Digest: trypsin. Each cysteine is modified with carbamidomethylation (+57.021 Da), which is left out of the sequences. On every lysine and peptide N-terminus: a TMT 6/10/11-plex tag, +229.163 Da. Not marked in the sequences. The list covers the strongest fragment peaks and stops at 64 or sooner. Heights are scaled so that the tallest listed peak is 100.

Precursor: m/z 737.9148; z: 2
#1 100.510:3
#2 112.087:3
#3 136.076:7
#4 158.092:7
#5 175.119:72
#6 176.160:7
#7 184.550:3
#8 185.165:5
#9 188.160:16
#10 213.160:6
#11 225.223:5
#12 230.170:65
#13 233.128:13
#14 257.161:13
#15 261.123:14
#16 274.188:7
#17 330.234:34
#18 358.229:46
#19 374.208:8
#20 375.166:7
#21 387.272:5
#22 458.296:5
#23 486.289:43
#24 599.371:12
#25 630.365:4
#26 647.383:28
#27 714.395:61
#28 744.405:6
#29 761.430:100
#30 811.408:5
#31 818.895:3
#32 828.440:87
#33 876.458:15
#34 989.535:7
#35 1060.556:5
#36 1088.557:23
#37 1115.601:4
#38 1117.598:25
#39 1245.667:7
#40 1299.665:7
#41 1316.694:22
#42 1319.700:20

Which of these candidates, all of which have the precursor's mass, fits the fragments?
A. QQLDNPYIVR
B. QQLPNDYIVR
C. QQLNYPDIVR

Candidate A. Series b and y, matched ions: 14 for A, 10 for B and 10 for C.

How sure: high, 99%
Fragment assignments: 761.430 -> y_6, 828.440 -> b_5, 175.119 -> y_1, 230.170 -> whole tag, 714.395 -> b_4, 358.229 -> b_1, 486.289 -> b_2, 330.234 -> a_1, 647.383 -> y_5, 1117.598 -> y_9, 1088.557 -> b_7, 876.458 -> y_7, 261.123 -> internal PY, 233.128 -> internal PY-CO, 257.161 -> y_2-NH3, 599.371 -> b_3, 374.208 -> internal PYI, 136.076 -> imm Y, 989.535 -> y_8, 158.092 -> y_1-NH3, 375.166 -> internal NPY, 274.188 -> y_2, 213.160 -> internal IV, 744.405 -> y_6-NH3, 1060.556 -> a_7, 185.165 -> internal IV-CO, 458.296 -> a_2, 811.408 -> b_5-NH3, 387.272 -> y_3, 630.365 -> y_5-NH3, 112.087 -> imm R-NH3